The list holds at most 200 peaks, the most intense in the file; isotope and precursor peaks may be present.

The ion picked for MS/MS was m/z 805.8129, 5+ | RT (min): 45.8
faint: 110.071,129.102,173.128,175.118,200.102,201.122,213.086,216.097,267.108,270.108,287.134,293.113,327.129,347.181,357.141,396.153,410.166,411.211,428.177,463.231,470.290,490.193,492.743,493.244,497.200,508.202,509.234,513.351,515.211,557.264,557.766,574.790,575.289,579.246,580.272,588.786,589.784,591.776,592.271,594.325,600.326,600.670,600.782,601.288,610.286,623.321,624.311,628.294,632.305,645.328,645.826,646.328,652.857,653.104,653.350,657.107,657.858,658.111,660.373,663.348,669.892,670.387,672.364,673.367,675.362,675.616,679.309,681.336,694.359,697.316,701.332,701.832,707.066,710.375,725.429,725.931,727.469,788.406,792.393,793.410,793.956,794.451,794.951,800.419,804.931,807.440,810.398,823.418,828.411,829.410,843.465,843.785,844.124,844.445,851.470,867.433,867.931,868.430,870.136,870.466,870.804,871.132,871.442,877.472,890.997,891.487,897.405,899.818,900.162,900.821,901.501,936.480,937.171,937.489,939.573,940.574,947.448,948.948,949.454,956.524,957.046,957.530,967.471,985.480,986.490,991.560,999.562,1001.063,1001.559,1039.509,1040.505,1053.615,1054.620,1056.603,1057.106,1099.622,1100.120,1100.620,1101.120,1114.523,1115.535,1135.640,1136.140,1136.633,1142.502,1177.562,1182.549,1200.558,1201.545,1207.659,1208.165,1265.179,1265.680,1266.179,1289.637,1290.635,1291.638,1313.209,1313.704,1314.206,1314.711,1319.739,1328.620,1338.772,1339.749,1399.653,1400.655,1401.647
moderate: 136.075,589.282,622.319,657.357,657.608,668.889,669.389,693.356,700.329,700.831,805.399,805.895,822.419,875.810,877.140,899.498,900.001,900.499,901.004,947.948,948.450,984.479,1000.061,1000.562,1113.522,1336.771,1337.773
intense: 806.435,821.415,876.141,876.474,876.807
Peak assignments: y1 (175.118), y4 (513.351), y8 (939.573), y8^2 (470.290), y9 (1053.615), y12 (1336.771), y12^2 (668.889), y13^2 (725.429), y14^2 (793.956), y15^2 (851.470), y16^2 (900.001), y18^2 (1000.061), y19^2 (1056.603), y20^2 (1100.120), y21^2 (1135.640), y23^2 (1207.659), y24^2 (1265.179), y24^3 (843.785), y25^2 (1313.704), y25^3 (876.141), y26^3 (899.818), b2 (267.108), b3 (396.153), b4 (509.234), b5 (622.319), b6 (693.356), b6^2 (347.181), b7 (821.415), b7^2 (411.211), b8 (984.479), b8^2 (492.743), b9 (1113.522), b9^2 (557.264), b10 (1200.558), b10^2 (600.782), b11 (1328.620), b12 (1399.653), b12^2 (700.329), y12-NH3 (1319.739), y12-NH3^2 (660.373), y16-H2O^2 (890.997), y16-NH3^2 (891.487), b10-H2O (1182.549), b10-H2O^2 (591.776), b10-NH3^2 (592.271), a5 (594.325), internal-SI-CO (173.128), internal-AQ (200.102), internal-SI (201.122), internal-PD (213.086), internal-SQ (216.097), internal-PDG (270.108), internal-SQA (287.134), internal-YE (293.113), internal-PDGS (357.141), internal-PDGSA (428.177), internal-LPN[Deamidated]H (463.231), internal-QYES (508.202), internal-PDGSAS (515.211), immonium H (110.071), immonium Y (136.075), b8^2 isotope (493.244), b9^2 isotope (557.766), b10^2 isotope (601.288), b5 isotope (623.321), y12^2 isotope (669.389), y12^2 2nd isotope (669.892), b6 isotope (694.359), b12^2 isotope (700.831), b12^2 2nd isotope (701.332), b12^2 3rd isotope (701.832), y13^2 isotope (725.931), y14^2 isotope (794.451), y14^2 2nd isotope (794.951), b7 isotope (822.419), b7 2nd isotope (823.418), y24^3 isotope (844.124), y25^3 isotope (876.474), y25^3 2nd isotope (876.807), y25^3 3rd isotope (877.140), y16^2 isotope (900.499), y16^2 2nd isotope (901.004), y16^2 3rd isotope (901.501), y8 isotope (940.574), b8 isotope (985.480), b8 2nd isotope (986.490), y18^2 isotope (1000.562), y18^2 2nd isotope (1001.063), y18^2 3rd isotope (1001.559), y9 isotope (1054.620), y19^2 isotope (1057.106), y20^2 isotope (1100.620), y20^2 2nd isotope (1101.120), b9 isotope (1114.523), b9 2nd isotope (1115.535), y21^2 isotope (1136.140), y21^2 2nd isotope (1136.633), y23^2 isotope (1208.165), y24^2 isotope (1265.680), y24^2 2nd isotope (1266.179), y25^2 isotope (1314.206), y25^2 2nd isotope (1314.711), y12 isotope (1337.773), y12 2nd isotope (1338.772), b12 isotope (1400.655), b12 2nd isotope (1401.647)
Peptide call: HEELLAQYESQAPDGSASISLPN[Deamidated]HIPSVNPSNKPIKR
How sure: good, 90%
Modified residues: deamidation on N23 | Molecular formula: C175H278N50O59 | Calculated mass: 4024.0290 Da | Source protein: SWI/SNF global transcription activator complex subunit SWP82 (SWP82, P43554) | Organism: Saccharomyces cerevisiae | Order not shown by the fragments: H1-E2, G15-S16, S20-L21, P26-V28, P30-K33, P34-K36

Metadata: organism=Saccharomyces cerevisiae. The study examines how the AT-hook in the catalytic subunit Snf2 regulates yeast SWI/SNF chromatin remodeling activity. Here, purified yeast SWI/SNF bound to nucleosomes was chemically crosslinked and analysed by crosslinking mass spectrometry to map contacts of the AT-hook with the SnAC and ATPase domains and with histones. The proteins had been digested by trypsin. Recorded with HCD fragmentation (instrument: LTQ Orbitrap Elite).